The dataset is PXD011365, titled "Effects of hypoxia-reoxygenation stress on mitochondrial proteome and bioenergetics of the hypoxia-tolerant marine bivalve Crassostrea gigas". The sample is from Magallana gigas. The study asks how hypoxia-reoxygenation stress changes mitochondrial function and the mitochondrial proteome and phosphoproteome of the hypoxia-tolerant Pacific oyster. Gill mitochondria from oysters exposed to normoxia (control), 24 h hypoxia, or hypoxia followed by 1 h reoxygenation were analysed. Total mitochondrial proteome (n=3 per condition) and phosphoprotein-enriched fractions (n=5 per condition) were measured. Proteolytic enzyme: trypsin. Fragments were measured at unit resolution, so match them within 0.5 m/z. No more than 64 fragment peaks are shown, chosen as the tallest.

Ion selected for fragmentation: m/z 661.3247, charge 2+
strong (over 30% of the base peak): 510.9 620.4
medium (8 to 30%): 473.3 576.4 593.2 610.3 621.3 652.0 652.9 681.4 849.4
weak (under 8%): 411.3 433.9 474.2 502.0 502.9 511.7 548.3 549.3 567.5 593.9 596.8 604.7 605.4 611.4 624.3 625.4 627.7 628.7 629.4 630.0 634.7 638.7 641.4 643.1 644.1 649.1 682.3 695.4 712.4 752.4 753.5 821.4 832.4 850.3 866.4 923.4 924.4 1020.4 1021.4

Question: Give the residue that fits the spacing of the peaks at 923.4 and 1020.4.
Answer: Subtraction gives 97.0, which matches the residue mass of proline (P) (97.1).

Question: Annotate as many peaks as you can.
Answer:
y(4)	473.3
y(5)	610.3
y(6)	681.4
y(7)	752.4
y(9)	923.4
y(10)	1020.4
y(10)^2	510.9
y(11)^2	576.4
y(12)^2	604.7
b(7)	641.4
b(9)	849.4
y(5)-17	593.2
b(7)-17	624.3
precursor-18^2	652.0
y(4) 13C	474.2
y(5) 13C	611.4
y(6) 13C	682.3
y(7) 13C	753.5
b(9) 13C	850.3
y(9) 13C	924.4
y(10) 13C	1021.4

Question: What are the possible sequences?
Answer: {"IGMPGNAAHPNSR": "high, 99%"}

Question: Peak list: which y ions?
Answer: y4, y5, y6, y7, y9, y10, y11 and y12.

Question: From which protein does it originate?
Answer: phosphoenolpyruvate carboxykinase (GTP) (CGI_10014916, K1QEA6), residues 404 to 416 (not unique: other genes encoding it, 1).